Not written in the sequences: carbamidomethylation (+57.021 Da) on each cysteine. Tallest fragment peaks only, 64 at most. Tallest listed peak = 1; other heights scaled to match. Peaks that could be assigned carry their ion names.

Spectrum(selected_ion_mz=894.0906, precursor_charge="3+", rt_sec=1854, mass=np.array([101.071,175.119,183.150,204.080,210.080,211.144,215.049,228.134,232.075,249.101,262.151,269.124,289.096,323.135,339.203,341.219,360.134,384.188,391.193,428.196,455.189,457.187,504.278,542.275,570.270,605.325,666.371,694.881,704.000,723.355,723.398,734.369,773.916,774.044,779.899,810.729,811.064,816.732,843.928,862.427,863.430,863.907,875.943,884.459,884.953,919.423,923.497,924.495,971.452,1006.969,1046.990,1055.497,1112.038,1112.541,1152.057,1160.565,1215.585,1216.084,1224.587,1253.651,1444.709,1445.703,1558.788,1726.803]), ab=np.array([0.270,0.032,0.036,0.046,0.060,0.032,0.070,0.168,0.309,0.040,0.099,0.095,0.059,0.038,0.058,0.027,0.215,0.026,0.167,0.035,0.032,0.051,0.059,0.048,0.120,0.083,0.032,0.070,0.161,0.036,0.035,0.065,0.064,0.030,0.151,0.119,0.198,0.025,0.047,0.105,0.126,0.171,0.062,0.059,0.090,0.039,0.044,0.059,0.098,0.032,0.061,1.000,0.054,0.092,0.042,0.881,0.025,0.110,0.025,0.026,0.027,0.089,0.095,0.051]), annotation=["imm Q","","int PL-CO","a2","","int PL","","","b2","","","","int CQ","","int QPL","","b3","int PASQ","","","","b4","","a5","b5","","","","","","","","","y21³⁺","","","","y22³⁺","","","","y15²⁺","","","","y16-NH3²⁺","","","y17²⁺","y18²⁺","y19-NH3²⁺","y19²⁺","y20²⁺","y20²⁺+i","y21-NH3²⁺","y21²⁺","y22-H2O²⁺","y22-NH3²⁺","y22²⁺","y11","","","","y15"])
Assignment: ACQPLPASQPCSEPVRPAQEAEEK picked at isotope +1, probability 90%
Mods: only the fixed ones
Intensity explained: 60%
Bonds covered: 8 of 23
Species: Homo sapiens
Precursor neutral mass: 2679.250 Da (M+1 peak)
Residues the ladder does not order: A1-C2, S8-Q9, P10-E13, P14-K24

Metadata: The sample was obtained from Homo sapiens. Sample details: strain: U2OS; material: cells; method: Q Exactive HF; fraction: F2. enzyme=trypsin. Fragment ions were generated by HCD.